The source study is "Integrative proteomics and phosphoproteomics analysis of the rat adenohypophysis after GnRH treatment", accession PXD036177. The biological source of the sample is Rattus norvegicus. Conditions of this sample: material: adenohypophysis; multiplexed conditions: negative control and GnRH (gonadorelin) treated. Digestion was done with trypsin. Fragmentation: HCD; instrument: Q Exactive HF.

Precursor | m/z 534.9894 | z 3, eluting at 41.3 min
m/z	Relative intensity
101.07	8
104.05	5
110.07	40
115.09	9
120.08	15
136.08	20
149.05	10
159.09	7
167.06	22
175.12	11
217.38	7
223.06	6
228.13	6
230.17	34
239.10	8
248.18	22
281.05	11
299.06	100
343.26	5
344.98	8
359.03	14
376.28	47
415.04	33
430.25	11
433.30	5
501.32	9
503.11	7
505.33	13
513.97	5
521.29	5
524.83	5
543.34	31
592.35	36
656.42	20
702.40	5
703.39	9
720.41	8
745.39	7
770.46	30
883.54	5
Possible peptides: {"[+229.1629]-AEILNLQSEK[+229.1629]": 0.99}
Modified residues: a TMT 6/10/11-plex tag on the N-terminus and a TMT 6/10/11-plex tag on K10; Formula: C65[13C]8H125N15[15N]2O22; Precursor mass error: +4.3 ppm; Organism: Rattus norvegicus; Precursor neutral mass: 1601.946 Da; Order not shown by the fragments: A1-E2, S8-E9
Peak identities: 101.07 [Q immonium]; 230.17 [intact tag]; 376.28 [y1]; 430.25 [b2]; 543.34 [b3]; 592.35 [y3]; 656.42 [b4]; 702.40 [y4-18]; 703.39 [y4-17]; 720.41 [y4]; 770.46 [b5]; 883.54 [b6]